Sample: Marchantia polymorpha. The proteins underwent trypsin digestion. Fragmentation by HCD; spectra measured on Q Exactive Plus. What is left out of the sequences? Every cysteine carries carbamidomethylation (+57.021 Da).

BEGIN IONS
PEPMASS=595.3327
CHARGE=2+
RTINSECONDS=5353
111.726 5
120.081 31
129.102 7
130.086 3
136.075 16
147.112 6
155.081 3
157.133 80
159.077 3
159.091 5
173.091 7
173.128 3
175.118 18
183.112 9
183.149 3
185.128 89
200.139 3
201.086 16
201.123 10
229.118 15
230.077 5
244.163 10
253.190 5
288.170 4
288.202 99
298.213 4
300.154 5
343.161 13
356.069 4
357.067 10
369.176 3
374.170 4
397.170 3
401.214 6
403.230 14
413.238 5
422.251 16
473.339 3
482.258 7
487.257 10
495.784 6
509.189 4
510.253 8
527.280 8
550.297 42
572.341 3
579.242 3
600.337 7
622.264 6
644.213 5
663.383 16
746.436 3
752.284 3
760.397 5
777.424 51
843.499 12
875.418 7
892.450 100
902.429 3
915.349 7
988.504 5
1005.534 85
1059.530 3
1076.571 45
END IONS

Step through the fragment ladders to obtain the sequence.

The precursor at m/z 595.3327 with charge 2+ has a neutral mass of 1188.651 Da.

y series, read from the C-terminus, beginning at water plus a proton (19.018):
y1 175.118: +156.100 = R
y2 288.202: +113.084 = L/I
y3 403.230: +115.028 = D
y4 550.297: +147.067 = F
y5 663.383: +113.086 = L/I
y6 777.424: +114.041 = N
y7 892.450: +115.026 = D
y8 1005.534: +113.084 = L/I
y9 1076.571: +71.037 = A
Between the last y ion and the whole peptide (MH+): 113.09 = L/I

The b ions, taken from the N-terminus, build up from a proton (1.007):
b2 185.128: +184.121 = perhaps A + L/I (order unknown)
b3 298.213: +113.085 = L/I
b4 413.238: +115.025 = D
b5 527.280: +114.042 = N

The assignment is IAIDNLFDIR, and calculation gives its mass as 1188.650 Da. The masses do not tell L from I, so that choice is not read from the ladders.

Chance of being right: 0.99
Peaks accounted for: immonium F = 120.081, a2 = 157.133, y1 = 175.118, b2 = 185.128, int. ID-CO = 201.123, int. ID = 229.118, int. DN = 230.077, y2 = 288.202, b3 = 298.213, int. AID = 300.154, int. IDN = 343.161, y3 = 403.230, b4 = 413.238, b5-NH3 = 510.253, b5 = 527.280, y4 = 550.297, y5 = 663.383, y6-NH3 = 760.397, y6 = 777.424, y7-NH3 = 875.418, y7 = 892.450, y8-NH3 = 988.504, y8 = 1005.534, y9 = 1076.571